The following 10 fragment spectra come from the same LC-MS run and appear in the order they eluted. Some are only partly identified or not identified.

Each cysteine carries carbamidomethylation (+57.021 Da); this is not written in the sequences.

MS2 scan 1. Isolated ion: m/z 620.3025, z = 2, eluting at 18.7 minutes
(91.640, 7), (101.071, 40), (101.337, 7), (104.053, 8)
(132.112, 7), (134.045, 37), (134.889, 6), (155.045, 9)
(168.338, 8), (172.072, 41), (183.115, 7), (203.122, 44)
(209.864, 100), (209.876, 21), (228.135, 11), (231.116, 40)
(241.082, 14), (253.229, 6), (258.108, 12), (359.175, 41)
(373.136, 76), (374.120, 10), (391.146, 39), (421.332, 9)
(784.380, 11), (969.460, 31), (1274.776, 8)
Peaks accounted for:
imm Q 101.071
b2-NH3 155.045
b2 172.072
y7 784.380
y9 969.460
Peptide matches:
  GNVGQTNYSATK, 0.80
  anything else, 0.20

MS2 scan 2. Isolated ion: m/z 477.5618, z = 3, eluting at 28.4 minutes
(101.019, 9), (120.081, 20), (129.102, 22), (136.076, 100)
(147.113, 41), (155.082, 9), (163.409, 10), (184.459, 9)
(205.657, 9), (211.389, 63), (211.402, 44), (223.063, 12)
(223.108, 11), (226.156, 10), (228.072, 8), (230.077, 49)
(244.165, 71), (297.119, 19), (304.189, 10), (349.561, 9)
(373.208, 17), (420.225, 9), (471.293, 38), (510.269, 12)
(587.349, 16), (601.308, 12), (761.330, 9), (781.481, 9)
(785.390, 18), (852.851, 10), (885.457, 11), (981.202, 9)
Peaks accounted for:
imm F 120.081
y1-H2O 129.102
y1 147.113
b2 230.077
y3 373.208
y4 510.269
y10++ 601.308
y6 785.390
Peptide matches:
  DNVM[+15.9949]AVQFHPEK, 0.90

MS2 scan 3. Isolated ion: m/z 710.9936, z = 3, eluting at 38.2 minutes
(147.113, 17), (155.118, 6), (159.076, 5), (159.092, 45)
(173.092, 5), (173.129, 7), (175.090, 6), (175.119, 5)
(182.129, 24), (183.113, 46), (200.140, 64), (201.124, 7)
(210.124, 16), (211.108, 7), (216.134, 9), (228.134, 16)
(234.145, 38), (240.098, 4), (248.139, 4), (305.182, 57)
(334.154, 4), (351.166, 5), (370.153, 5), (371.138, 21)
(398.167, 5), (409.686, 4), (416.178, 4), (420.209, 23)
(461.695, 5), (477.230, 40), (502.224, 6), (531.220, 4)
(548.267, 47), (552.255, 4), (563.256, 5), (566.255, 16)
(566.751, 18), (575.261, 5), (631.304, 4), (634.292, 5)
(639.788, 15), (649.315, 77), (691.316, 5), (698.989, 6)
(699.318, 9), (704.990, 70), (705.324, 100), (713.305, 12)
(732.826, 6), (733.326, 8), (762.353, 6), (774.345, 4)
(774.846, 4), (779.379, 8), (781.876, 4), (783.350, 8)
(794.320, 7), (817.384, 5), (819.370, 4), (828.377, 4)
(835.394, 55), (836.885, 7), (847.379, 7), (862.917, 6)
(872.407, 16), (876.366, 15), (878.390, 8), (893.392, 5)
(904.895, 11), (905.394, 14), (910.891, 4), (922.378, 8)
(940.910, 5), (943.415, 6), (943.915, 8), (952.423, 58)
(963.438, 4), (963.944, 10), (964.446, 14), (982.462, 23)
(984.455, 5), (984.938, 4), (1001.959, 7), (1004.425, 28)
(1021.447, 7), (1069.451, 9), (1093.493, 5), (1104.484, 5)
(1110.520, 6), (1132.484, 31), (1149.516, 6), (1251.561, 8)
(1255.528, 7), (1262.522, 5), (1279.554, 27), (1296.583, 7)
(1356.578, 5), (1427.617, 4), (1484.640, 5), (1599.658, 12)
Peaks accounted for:
y1 147.113
internal-AS 159.076
imm W 159.092
internal-TA 173.092
a2 200.140
b2-H2O 210.124
b2-NH3 211.108
y2-H2O 216.134
b2 228.134
y2 234.145
y3 305.182
internal-FW 334.154
b3-H2O 370.153
b3-NH3 371.138
b8-H2O++ 502.224
internal-DRYQ 563.256
b9-H2O++ 566.255
b9-NH3++ 566.751
b9++ 575.261
y7-NH3 631.304
b10-H2O++ 639.788
p-NH3+++ 704.990
p-NH3+++ iso1 705.324
b6-NH3 713.305
b11-H2O++ 732.826
b11-NH3++ 733.326
b12-H2O++ 783.350
y8-NH3 817.384
b13-NH3++ 819.370
b14-H2O++ 847.379
y15-H2O++ 862.917
b7-NH3 876.366
b7 893.392
b15-NH3++ 904.895
b15-NH3++ iso1 905.394
y16-NH3++ 943.415
y16-NH3++ iso1 943.915
y9-NH3 964.446
b8-NH3 1004.425
b8 1021.447
b9-NH3 1132.484
b9 1149.516
b10-NH3 1279.554
b10 1296.583
Peptide matches:
  QVCADRYQQFWTAGNASK selected as M+1, 0.90

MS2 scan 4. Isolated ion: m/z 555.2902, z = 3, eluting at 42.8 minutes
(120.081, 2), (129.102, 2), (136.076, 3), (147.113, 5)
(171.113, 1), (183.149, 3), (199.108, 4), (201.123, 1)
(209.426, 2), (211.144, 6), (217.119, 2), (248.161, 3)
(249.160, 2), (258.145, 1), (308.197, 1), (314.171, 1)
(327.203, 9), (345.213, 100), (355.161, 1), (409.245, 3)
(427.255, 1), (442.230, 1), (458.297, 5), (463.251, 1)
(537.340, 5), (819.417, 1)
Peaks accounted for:
y1-H2O 129.102
imm Y 136.076
y1 147.113
a2 249.160
y3-NH3 258.145
y5 463.251
Peptide matches:
  IYPAADLSEQISTAGK, 0.60
  anything else, 0.40

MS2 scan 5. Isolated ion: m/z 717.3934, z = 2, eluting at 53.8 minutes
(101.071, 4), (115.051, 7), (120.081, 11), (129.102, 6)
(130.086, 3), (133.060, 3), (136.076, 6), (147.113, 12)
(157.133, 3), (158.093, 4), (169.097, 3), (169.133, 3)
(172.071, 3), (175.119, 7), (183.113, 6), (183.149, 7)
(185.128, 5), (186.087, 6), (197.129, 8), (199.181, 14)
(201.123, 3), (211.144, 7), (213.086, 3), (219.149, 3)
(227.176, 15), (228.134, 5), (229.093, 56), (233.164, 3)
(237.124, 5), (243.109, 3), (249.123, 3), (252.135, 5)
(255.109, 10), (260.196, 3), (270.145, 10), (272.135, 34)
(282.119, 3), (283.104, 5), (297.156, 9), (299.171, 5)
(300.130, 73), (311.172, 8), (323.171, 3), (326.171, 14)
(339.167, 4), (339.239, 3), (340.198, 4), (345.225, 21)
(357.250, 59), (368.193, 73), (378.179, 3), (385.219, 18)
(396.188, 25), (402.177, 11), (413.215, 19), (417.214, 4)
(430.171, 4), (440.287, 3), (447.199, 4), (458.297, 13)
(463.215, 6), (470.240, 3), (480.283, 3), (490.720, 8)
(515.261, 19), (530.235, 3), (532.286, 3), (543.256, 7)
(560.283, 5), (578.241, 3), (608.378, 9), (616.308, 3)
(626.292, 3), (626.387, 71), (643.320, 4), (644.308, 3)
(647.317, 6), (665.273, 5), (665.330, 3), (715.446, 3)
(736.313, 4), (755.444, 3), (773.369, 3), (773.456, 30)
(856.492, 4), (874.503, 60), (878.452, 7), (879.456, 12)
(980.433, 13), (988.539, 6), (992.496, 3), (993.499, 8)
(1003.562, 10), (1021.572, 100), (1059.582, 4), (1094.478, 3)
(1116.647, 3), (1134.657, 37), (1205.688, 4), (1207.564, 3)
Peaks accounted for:
b2 115.051
imm F 120.081
y1-H2O 129.102
y1-NH3 130.086
y1 147.113
internal-AL-CO 157.133
internal-NA-CO 158.093
internal-PA 169.097
internal-GN 172.071
internal-PI-CO 183.149
internal-AL 185.128
internal-NA 186.087
internal-PI 211.144
b3 229.093
internal-GNA 243.109
internal-FT 249.123
internal-PAT-H2O 252.135
y2 260.196
internal-PAT 270.145
a4 272.135
b4-H2O 282.119
b4-NH3 283.104
internal-NAL 299.171
b4 300.130
y3-H2O 339.239
y3 357.250
a5 385.219
b5-NH3 396.188
b5 413.215
internal-TFPA 417.214
y4-H2O 440.287
y4 458.297
internal-PATPI 480.283
a6 532.286
b6-NH3 543.256
b6 560.283
y6-H2O 608.378
y6 626.387
b7-H2O 643.320
b7-NH3 644.308
y7-H2O 755.444
y7 773.456
y8-H2O 856.492
y8 874.503
y9-H2O 1003.562
y9 1021.572
y10-H2O 1116.647
y10 1134.657
y11 1205.688
Peptide matches:
  GGNALFTFPATPIK, 0.99

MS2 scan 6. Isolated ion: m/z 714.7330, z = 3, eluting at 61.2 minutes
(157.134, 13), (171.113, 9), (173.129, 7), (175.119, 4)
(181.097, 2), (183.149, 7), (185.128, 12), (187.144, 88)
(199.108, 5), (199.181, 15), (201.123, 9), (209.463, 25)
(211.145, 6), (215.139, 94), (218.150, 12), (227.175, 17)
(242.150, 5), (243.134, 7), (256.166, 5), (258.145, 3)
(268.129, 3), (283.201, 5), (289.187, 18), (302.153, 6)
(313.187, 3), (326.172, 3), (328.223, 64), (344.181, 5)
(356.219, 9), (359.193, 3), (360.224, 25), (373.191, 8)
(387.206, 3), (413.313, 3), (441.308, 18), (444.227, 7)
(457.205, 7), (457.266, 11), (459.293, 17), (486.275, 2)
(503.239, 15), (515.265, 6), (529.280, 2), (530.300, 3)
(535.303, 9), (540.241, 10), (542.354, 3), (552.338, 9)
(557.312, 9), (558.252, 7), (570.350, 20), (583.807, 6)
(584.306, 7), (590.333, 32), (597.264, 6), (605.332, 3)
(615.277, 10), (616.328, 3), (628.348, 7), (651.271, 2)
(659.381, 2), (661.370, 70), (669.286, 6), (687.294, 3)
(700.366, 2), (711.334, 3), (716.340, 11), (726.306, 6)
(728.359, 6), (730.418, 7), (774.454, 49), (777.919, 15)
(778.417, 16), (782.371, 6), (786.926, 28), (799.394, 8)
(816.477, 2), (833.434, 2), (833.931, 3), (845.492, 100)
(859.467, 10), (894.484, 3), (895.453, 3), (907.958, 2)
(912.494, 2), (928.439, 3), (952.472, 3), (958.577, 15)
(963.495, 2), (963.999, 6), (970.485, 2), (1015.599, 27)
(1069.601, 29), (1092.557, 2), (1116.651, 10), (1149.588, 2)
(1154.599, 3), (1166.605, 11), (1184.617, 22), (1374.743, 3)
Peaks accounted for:
internal-IA-CO 157.134
internal-GI 171.113
internal-PT-H2O 181.097
internal-IA 185.128
a2 187.144
internal-PT 199.108
internal-LL-CO 199.181
y2-NH3 201.123
b2 215.139
y2 218.150
internal-LL 227.175
internal-GIA 242.150
internal-IE 243.134
internal-ALA 256.166
y3 289.187
internal-AMV 302.153
internal-VAAA 313.187
b3 328.223
internal-LIE 356.219
y4 360.224
internal-AMVA 373.191
internal-ALAM 387.206
a4 413.313
b4 441.308
internal-PTSGN 457.205
y5 459.293
a5 542.354
b5-H2O 552.338
internal-PTSGNT 558.252
b5 570.350
y6 590.333
y7 661.370
y8 774.454
y17-H2O++ 777.919
y17-NH3++ 778.417
y17++ 786.926
y9 845.492
y10 958.577
y11 1015.599
y12 1116.651
b12-H2O 1166.605
b12 1184.617
y15 1374.743
Peptide matches:
  TLLIEPTSGNTGIALAMVAAAK, 0.99

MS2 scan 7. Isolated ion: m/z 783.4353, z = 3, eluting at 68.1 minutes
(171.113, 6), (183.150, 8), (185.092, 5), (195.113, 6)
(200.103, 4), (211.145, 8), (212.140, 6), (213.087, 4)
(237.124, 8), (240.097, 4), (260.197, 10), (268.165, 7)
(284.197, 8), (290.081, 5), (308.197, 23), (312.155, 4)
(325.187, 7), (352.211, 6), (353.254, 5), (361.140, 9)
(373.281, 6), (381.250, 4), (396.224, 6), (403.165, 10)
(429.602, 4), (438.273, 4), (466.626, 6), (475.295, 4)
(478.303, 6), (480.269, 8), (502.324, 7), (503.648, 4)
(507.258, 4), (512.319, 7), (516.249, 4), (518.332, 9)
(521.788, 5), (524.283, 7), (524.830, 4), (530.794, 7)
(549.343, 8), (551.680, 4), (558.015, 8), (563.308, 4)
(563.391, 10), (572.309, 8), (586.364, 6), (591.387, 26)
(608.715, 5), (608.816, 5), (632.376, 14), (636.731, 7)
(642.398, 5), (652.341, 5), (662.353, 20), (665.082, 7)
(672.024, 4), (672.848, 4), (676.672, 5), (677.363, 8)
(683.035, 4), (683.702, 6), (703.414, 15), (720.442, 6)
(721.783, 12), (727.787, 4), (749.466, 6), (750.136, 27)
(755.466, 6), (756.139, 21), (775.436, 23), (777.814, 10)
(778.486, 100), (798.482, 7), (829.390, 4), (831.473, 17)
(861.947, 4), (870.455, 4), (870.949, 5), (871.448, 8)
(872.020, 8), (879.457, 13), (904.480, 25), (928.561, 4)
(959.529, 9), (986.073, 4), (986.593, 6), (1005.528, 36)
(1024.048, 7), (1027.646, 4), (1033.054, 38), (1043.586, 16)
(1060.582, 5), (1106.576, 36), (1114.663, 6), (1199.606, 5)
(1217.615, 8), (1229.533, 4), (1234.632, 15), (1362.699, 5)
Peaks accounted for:
b2 171.113
y2 260.197
internal-GIP 268.165
b3 284.197
internal-IPP 308.197
internal-PLN 325.187
a4 353.254
y3 373.281
b4 381.250
internal-PLNA 396.224
internal-ELC 403.165
internal-LPLN 438.273
b5 478.303
y4 502.324
internal-LCEL 516.249
internal-PPLPL 518.332
internal-PLNAQ 524.283
a6 563.391
b6 591.387
y10-H2O++ 608.816
internal-PPLPLN 632.376
internal-PLNAQQ 652.341
y5 662.353
y11-H2O++ 672.848
y6 775.436
y15-H2O++ 870.455
y15-NH3++ 870.949
y15-NH3++ iso1 871.448
y15++ 879.457
y7 904.480
y8 1005.528
y18-H2O++ 1024.048
y18++ 1033.054
y9 1106.576
b11 1114.663
y10-NH3 1217.615
y10 1234.632
y11 1362.699
Peptide matches:
  LGIPPLPLNAQQTTELCELLK, 0.99

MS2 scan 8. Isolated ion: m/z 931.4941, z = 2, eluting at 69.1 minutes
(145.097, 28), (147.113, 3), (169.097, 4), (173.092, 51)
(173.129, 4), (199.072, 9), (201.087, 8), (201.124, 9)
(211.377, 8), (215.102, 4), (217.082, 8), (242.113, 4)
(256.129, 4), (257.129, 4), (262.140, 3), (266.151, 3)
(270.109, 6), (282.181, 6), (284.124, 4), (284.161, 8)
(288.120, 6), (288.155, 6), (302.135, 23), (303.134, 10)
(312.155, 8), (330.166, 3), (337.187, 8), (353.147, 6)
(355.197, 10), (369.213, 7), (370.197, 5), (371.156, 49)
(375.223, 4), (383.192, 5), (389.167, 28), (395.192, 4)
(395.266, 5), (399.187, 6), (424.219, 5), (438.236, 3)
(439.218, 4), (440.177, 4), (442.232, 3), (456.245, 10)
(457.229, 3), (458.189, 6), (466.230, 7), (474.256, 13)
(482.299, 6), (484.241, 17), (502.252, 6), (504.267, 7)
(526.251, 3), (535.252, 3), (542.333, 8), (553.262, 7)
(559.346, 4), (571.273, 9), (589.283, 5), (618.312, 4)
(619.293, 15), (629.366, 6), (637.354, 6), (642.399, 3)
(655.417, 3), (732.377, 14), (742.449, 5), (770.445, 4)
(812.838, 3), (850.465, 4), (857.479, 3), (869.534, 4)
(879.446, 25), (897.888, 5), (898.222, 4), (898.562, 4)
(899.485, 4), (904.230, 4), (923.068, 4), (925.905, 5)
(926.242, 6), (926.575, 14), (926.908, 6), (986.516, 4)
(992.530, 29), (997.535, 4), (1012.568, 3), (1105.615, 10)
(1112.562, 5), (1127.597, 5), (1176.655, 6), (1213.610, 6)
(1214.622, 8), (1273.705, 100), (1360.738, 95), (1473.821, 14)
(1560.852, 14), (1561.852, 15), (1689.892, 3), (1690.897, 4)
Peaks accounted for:
a2 145.097
y1 147.113
internal-PA 169.097
b2 173.092
internal-SI-CO 173.129
internal-ES-H2O 199.072
internal-AE 201.087
internal-SI 201.124
internal-ES 217.082
internal-SPA 256.129
y2 262.140
internal-AES-H2O 270.109
internal-PAI 282.181
b3-H2O 284.124
internal-AES 288.120
internal-SIS 288.155
b3 302.135
internal-ESI-H2O 312.155
internal-ESI 330.166
internal-ISPA 369.213
b4-H2O 371.156
y3 375.223
b4 389.167
internal-PAIL 395.266
a5 474.256
b5-H2O 484.241
b5 502.252
y4 504.267
internal-PAILF 542.333
b6-H2O 571.273
b6 589.283
y5 619.293
y11++ 637.354
internal-PAILFI 655.417
y6 732.377
y7 879.446
y8 992.530
y9 1105.615
y10 1176.655
y11 1273.705
y12 1360.738
y13 1473.821
y14 1560.852
y14 iso1 1561.852
y15 1689.892
y15 iso1 1690.897
Peptide matches:
  TAESISPAILFIDELDK, 0.99

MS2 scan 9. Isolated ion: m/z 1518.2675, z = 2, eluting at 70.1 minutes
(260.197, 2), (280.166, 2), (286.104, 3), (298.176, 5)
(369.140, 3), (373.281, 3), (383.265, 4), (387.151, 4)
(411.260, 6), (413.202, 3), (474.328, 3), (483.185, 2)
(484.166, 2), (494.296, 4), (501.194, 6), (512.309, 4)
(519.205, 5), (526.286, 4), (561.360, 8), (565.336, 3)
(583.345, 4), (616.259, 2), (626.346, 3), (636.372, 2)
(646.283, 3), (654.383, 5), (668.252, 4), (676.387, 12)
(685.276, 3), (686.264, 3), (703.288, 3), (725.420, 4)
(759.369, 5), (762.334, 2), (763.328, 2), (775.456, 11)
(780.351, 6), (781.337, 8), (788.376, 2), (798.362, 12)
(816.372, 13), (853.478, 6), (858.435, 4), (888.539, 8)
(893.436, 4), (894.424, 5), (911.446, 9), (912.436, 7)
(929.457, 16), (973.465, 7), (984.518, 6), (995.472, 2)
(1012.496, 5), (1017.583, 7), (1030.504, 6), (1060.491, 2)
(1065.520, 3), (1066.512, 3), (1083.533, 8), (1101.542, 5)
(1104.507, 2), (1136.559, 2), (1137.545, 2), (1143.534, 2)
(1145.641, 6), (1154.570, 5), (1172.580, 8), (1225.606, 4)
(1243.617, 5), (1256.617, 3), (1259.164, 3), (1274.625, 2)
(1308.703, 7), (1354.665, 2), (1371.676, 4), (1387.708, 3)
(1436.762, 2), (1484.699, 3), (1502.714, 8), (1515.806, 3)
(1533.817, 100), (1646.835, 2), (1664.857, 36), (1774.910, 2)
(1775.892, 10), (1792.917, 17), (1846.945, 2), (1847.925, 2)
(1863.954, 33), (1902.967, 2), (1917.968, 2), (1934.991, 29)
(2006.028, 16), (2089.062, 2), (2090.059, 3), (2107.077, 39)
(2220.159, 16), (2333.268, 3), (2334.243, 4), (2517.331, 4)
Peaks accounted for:
y2 260.197
internal-PSL-H2O 280.166
b3-H2O 286.104
internal-PSL 298.176
y3 373.281
b4-H2O 387.151
internal-PSLI 411.260
y4 474.328
b5-H2O 501.194
internal-PSLIT 512.309
b5 519.205
y5 561.360
internal-PSLITA 583.345
b6 616.259
internal-PQYQE 646.283
y6 676.387
b7-H2O 685.276
b7-NH3 686.264
b7 703.288
internal-PQYQEI 759.369
y7 775.456
a8 788.376
b8-H2O 798.362
b8 816.372
y8 888.539
b9-H2O 911.446
b9-NH3 912.436
b9 929.457
b10-H2O 1012.496
y9 1017.583
b10 1030.504
b11-H2O 1083.533
b11 1101.542
y10 1145.641
b12-H2O 1154.570
b12 1172.580
b13-H2O 1225.606
b13 1243.617
y23++ 1259.164
y11 1308.703
b14 1371.676
y12 1436.762
b15-H2O 1484.699
b15 1502.714
y13-H2O 1515.806
y13 1533.817
y14-H2O 1646.835
y14 1664.857
y15-H2O 1774.910
y15-NH3 1775.892
y15 1792.917
y16 1863.954
y17-NH3 1917.968
y17 1934.991
y18 2006.028
y19-H2O 2089.062
y19-NH3 2090.059
y19 2107.077
y20 2220.159
y23 2517.331
Peptide matches:
  DSTTNPSLITAAAQMPQYQEIVDSTLLK, 0.99

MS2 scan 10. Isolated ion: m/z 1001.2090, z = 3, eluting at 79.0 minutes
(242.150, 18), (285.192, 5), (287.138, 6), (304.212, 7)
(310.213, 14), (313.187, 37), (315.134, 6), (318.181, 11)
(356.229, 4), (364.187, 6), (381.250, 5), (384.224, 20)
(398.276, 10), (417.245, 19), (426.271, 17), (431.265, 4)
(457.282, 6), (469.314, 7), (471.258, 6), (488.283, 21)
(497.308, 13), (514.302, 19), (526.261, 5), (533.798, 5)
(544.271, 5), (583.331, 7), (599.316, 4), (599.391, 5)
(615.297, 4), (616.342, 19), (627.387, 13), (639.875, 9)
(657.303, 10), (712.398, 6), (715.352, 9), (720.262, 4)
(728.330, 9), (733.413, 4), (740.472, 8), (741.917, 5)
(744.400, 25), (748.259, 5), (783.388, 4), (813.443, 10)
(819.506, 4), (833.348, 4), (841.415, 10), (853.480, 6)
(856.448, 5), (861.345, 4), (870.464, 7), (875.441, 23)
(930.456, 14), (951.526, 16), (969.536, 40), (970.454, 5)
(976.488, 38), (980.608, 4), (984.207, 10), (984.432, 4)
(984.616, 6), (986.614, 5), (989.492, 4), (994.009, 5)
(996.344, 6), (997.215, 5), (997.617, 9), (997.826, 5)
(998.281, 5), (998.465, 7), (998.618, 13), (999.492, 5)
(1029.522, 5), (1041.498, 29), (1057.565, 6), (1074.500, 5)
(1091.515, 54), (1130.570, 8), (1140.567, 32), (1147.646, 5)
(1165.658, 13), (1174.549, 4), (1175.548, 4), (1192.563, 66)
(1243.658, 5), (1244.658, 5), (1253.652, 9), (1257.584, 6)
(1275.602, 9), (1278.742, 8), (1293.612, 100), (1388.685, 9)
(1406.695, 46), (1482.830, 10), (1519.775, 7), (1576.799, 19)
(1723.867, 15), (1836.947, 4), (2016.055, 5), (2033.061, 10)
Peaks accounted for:
b3 242.150
a4 285.192
y2-NH3 287.138
internal-PVI 310.213
b4 313.187
internal-IFG 318.181
y6-NH3++ 364.187
a5 398.276
y3 417.245
b5 426.271
internal-IFGI 431.265
internal-PVIF 457.282
a6 469.314
y4-NH3 471.258
y4 488.283
b6 497.308
internal-PVIFG 514.302
y5-NH3 599.316
y5 616.342
internal-PVIFGI 627.387
b8 712.398
y6 744.400
b9 813.443
b10 870.464
y7 875.441
b11-H2O 951.526
b11 969.536
y8 976.488
y19-H2O++ 1057.565
y9 1091.515
b13-H2O 1147.646
b13 1165.658
y10-H2O 1174.549
y10-H2O iso1 1175.548
y10 1192.563
y11-H2O 1275.602
b14 1278.742
y11 1293.612
y12-H2O 1388.685
y12 1406.695
b16 1482.830
y13 1519.775
y14 1576.799
y15 1723.867
y16 1836.947
y18-NH3 2016.055
y18 2033.061
Peptide matches:
  GIAAIASQTGVPVIFGILTTDTMQQALER, 0.99

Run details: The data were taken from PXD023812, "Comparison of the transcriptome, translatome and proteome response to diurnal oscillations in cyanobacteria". Biological source: Synechocystis sp. PCC 6803 substr. GT-I. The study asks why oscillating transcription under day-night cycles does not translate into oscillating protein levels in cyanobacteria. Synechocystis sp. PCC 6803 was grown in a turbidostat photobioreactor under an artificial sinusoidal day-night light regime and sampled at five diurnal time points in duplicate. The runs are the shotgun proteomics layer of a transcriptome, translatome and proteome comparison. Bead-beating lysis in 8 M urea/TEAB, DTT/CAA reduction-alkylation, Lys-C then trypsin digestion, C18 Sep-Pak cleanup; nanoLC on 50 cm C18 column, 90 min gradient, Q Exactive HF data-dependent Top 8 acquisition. The sample: strain: PCC 6803 substrain GT-I; material: cells; medium: BG-11; setting: turbidostat photobioreactor, artificial day-night light regime, 7% CO2. Enzymatic digestion was performed using trypsin. Fragment spectra were generated by HCD and measured on Q Exactive HF.